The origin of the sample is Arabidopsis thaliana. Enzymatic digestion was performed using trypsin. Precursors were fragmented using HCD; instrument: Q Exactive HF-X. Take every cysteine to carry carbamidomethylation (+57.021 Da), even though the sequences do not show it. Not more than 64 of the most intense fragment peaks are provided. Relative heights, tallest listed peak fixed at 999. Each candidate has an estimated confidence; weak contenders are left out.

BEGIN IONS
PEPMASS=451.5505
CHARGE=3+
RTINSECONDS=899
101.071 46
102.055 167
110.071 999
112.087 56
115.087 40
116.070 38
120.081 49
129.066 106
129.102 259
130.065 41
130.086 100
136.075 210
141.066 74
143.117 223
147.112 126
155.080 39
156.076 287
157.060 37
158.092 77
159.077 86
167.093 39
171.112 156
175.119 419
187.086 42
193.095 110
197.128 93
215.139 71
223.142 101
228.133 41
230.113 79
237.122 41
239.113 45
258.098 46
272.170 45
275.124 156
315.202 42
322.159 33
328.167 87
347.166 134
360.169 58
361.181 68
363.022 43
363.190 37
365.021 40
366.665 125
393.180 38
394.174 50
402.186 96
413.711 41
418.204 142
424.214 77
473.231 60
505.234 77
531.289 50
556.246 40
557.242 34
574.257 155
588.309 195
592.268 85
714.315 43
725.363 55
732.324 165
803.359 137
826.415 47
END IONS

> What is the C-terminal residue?
The residue is arginine (R).

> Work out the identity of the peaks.
175.119 is y1 | 361.181 is y3 | 531.289 is y5 | 588.309 is y6 | 725.363 is y7 | 363.190 is y7 2+ | 826.415 is y8 | 413.711 is y8 2+ | 158.092 is y1-NH3 | 473.231 is y9-H2O 2+ | 102.055 is a1 | 215.139 is a2 | 228.133 is internal GGL | 110.071 is imm H | 112.087 is imm R-NH3

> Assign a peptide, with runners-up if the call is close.
#1 ELM(ox)HTHGGLGER | 98%

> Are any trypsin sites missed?
None were missed.